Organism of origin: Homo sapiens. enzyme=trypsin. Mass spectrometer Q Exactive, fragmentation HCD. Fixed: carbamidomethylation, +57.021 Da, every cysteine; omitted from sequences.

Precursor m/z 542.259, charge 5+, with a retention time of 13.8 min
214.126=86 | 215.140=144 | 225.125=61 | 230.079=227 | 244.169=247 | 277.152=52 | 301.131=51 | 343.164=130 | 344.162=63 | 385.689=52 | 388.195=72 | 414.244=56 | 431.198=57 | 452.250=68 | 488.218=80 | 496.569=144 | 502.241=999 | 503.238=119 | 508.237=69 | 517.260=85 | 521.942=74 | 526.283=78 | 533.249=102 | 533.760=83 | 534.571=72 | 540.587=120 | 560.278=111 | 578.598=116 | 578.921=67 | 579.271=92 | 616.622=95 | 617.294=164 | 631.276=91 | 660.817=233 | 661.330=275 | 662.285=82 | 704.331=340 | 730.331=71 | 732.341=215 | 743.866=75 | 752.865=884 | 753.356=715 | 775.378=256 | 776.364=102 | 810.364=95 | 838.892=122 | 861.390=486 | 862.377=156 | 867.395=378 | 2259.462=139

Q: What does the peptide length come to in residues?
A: Residues: 25.

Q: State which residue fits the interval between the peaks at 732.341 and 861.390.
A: The two peaks differ by 129.049; this matches glutamate (E), residue mass 129.043.

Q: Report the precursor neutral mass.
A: Taking the proton mass 1.00728 off the m/z and then multiplying by 5 gives 2706.259 Da.

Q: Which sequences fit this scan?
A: LKGDCSAELGGDPSSNSEKPHCHPK
Match probability: 99%

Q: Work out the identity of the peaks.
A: 502.241 y13 3+; 752.865 y13 2+; 861.390 b8; 867.395 y16 2+; 704.331 y12 2+; 775.378 y6; 244.169 y2; 660.817 y11 2+; 230.079 int GGD; 732.341 b7; 617.294 y10 2+; 343.164 int LGGD; 838.892 y15 2+; 540.587 y14 3+; 578.598 y16 3+; 560.278 y9 2+; 810.364 y14 2+; 743.866 y13-H2O 2+; 388.195 y6 2+; 508.237 y8-NH3 2+; 431.198 b8 2+; 414.244 b4

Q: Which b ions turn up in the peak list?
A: b4, b7 and b8.